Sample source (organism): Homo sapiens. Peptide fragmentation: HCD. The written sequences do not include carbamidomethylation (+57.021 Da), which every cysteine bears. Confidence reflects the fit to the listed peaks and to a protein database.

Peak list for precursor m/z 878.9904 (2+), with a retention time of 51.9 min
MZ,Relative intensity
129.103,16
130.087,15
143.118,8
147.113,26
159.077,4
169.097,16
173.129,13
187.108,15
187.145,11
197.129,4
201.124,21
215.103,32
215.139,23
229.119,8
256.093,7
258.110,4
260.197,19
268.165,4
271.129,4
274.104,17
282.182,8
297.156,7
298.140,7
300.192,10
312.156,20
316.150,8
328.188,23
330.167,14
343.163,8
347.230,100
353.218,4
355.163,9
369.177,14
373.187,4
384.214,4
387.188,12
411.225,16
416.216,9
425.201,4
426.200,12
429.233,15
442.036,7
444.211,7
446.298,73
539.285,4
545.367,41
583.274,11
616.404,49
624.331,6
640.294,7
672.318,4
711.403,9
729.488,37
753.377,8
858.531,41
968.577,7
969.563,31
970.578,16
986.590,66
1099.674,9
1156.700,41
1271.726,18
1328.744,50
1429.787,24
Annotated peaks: 147.113 y1; 260.197 y2; 347.230 y3; 446.298 y4; 545.367 y5; 616.404 y6; 729.488 y7; 858.531 y8; 986.590 y9; 1099.674 y10; 1156.700 y11; 1271.726 y12; 1328.744 y13; 1429.787 y14; 215.103 b2; 328.188 b3; 429.233 b4; 129.103 y1-H2O; 130.087 y1-NH3; 968.577 y9-H2O; 969.563 y9-NH3; 411.225 b4-H2O; 583.274 b6-H2O; 640.294 b7-H2O; 753.377 b8-H2O; 187.108 a2; 300.192 a3; 159.077 internal TG; 173.129 internal SL-CO; 187.145 internal LT-CO; 197.129 internal LT-H2O; 201.124 internal SL; 215.139 internal LT; 229.119 internal DL; 256.093 internal TGD-H2O; 258.110 internal QE; 274.104 internal TGD; 312.156 internal DLT-H2O; 330.167 internal DLT; 343.163 internal GDGL; 387.188 internal DLTG
Plausible peptides: {"VDLTGDGLQELAVVSLK": "near certain"}
Chemical formula: C77H133N19O27
Mass error: +2.5 ppm
Share of listed intensity explained: 85%
Cleavages seen: 15 of 16
Protein: KICSTOR complex protein kaptin (KPTN, Q9Y664)
Position in protein: 372-388
Taxon: Homo sapiens
Order not shown by the fragments: V1-D2